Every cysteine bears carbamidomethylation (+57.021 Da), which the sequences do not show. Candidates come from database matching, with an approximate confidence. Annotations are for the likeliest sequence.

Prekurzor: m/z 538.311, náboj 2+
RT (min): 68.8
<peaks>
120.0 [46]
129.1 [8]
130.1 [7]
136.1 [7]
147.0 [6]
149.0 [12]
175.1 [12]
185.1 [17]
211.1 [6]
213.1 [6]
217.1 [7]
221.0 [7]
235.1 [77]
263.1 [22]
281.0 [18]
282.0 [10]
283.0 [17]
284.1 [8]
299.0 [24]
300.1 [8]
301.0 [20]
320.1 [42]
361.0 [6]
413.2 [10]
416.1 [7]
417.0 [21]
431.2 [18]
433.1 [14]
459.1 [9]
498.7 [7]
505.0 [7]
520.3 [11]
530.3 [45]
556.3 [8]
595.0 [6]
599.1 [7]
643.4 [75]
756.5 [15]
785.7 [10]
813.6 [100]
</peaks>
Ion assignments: 185.1 [y1]; 284.1 [y2]; 431.2 [y3]; 530.3 [y4]; 643.4 [y5]; 756.5 [y6]; 813.6 [y7]; 263.1 [b2]; 320.1 [b3]; 433.1 [b4]; 413.2 [y3-H2O]; 235.1 [a2]; 120.0 [F immonium]
Rank 1: DFGLLVFVR[Label:13C(6)15N(4)] [99%]
Mods: a heavy SILAC label on R9
Elemental formula: C46[13C]6H80N8[15N]4O12
Calculated mass: 1074.6101 Da
Protein match: DNA-dependent protein kinase catalytic subunit (PRKDC, P78527)
Residues: 62-70
Taxon: Homo sapiens
Order not fixed by the main ion series: D1-F2

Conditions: Species of origin: Homo sapiens. Sample details: strain: HEK293 Flp-In T-REx; material: whole cell lysate; medium: SILAC DMEM high glucose with 10% dialyzed FBS; time: 72 h after siRNA transfection; silac mix: TRABD siRNA versus non-targeting siRNA. Protein cleavage by trypsin. Instrument: Orbitrap Ascend; fragmentation: HCD. Fragment m/z values are accurate only to about 0.5.